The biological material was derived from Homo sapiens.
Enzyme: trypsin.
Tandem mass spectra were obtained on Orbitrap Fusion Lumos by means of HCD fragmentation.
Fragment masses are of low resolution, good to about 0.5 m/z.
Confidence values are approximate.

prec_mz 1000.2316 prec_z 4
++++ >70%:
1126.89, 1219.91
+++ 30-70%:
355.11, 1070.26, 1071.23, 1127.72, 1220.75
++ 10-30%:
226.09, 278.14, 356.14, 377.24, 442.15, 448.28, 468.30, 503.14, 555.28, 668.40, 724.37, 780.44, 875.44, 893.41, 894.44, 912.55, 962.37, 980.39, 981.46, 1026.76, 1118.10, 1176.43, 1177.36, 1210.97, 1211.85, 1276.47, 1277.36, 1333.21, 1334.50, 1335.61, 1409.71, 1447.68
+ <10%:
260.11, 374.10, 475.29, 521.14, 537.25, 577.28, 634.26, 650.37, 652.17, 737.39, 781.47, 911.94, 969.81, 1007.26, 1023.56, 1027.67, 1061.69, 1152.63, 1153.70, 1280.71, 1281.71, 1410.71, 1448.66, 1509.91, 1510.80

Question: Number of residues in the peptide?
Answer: The peptide is 35 residues long.

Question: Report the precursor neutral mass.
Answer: Computed: 3996.897 Da. Method: (m/z − 1.00728) × 4.

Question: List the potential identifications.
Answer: EEDFMQLSPQELISVISNDSLNVEKEEAVFEAVMK [90%]

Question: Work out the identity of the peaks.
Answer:
  260.11 y2-H2O
  278.14 y2
  374.10 b3
  377.24 y3
  448.28 y4
  503.14 b4-H2O
  521.14 b4
  577.28 y5
  634.26 b5-H2O
  652.17 b5
  724.37 y6
  875.44 b7-H2O
  893.41 b7
  894.44 y8
  911.94 y16²⁺
  962.37 b8-H2O
  969.81 y17²⁺
  980.39 b8
  981.46 b8 isotope
  1023.56 y9
  1026.76 y18²⁺
  1070.26 y19²⁺
  1126.89 y20²⁺
  1152.63 y10
  1153.70 y10 isotope
  1176.43 y21²⁺
  1219.91 y22²⁺
  1276.47 y23²⁺
  1280.71 y11
  1281.71 y11 isotope
  1334.50 b11
  1335.61 b11 isotope
  1409.71 y12
  1410.71 y12 isotope
  1447.68 b12
  1448.66 b12 isotope
  1509.91 y27²⁺

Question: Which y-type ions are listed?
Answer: y2, y3, y4, y5, y6, y8, y9, y10, y11, y12, y16, y17, y18, y19, y20, y21, y22, y23 and y27.

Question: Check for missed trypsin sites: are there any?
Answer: Missed after K25; count 1.